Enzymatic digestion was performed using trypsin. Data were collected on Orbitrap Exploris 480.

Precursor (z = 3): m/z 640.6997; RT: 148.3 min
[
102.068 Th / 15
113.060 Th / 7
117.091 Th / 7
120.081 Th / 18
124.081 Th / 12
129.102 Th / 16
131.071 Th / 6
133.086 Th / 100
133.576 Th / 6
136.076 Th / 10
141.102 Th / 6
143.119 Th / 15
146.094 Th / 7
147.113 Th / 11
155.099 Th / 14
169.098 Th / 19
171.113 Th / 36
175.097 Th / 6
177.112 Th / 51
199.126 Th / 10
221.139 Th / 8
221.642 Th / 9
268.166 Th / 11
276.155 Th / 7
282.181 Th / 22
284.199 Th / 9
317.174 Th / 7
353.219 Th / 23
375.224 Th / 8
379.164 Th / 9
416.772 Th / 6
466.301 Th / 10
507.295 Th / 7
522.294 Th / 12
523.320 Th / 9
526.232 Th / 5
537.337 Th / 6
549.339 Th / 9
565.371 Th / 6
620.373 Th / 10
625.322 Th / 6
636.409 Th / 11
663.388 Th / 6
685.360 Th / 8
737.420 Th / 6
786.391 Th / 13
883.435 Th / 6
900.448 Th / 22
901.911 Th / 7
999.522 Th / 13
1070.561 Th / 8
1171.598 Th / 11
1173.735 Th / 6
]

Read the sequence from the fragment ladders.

Charge 3+ and m/z 640.6997 put the neutral mass of the precursor at 1919.077 Da.

The y series goes from the C-terminus, and its starting value is water plus a proton (19.018):
y1 147.113: +128.095 = K
y2 276.155: +129.042 = E
y3 375.224: +99.069 = V
y4 522.294: +147.070 = F
y5 685.360: +163.066 = Y
y6 786.391: +101.031 = T
y7 900.448: +114.057 = N
y8 999.522: +99.074 = V
y9 1070.561: +71.039 = A
y10 1171.598: +101.037 = T
End of the y ladder to MH+: 748.49 = a stretch of undetermined residues

The b series goes from the N-terminus, and its starting value is a proton (1.007):
b2 171.113: +170.106 = a gap consistent with A + V, or G + L/I
b3 284.199: +113.086 = L/I
b(n) 565.371: +281.172 = a stretch of undetermined residues
b(n) 636.409: +71.038 = A

Joining the ladders at b 636.409 and y 1171.598: 113.08 = L/I

So far the sequence reads {170.106}L{281.172}ALTAVNTYFVEK, with masses in place of the unread parts. I and L are not distinguished.

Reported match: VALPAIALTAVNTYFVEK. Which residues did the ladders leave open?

The gap of 170.106 is VA, calculated 170.106.
The gap of 281.172 is PAI, calculated 281.174.
The whole peptide comes to 1919.077 Da, against 1919.077 measured.

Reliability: 99%
Peak labels: 147.113 y1, 276.155 y2, 375.224 y3, 522.294 y4, 685.360 y5, 786.391 y6, 900.448 y7, 999.522 y8, 1070.561 y9, 1171.598 y10, 171.113 b2, 284.199 b3, 565.371 b6, 636.409 b7, 129.102 y1-H2O, 883.435 y7-NH3, 143.119 a2, 282.181 int(ALP), 353.219 int(ALPA), 379.164 int(NTY), 466.301 int(PAIAL), 526.232 int(NTYF), 120.081 immonium F, 136.076 immonium Y